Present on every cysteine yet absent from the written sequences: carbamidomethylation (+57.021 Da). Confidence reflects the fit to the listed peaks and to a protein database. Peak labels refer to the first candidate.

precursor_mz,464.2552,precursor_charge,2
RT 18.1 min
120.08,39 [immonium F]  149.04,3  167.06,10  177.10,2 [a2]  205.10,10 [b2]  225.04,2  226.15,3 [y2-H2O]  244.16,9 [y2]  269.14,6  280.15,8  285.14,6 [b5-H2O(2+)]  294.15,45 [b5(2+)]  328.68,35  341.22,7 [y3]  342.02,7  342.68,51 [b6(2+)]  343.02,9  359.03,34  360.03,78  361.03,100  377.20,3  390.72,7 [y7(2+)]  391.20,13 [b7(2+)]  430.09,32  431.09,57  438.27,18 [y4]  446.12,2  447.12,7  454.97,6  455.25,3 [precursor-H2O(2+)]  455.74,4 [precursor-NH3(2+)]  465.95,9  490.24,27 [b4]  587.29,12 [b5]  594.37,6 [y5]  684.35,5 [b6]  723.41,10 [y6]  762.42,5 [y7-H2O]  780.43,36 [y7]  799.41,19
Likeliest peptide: FGERPPPK 99%
Chemical formula: C43H66N12O11; Theoretical neutral mass: 926.4974 Da; Precursor error: -1.7 ppm; Bond coverage: 7 of 7; Source protein: Recombining binding protein suppressor of hairless (RBPJ, Q06330); Protein's organism: Homo sapiens

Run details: The sample was obtained from Homo sapiens. Protease used: trypsin. These are HCD spectra.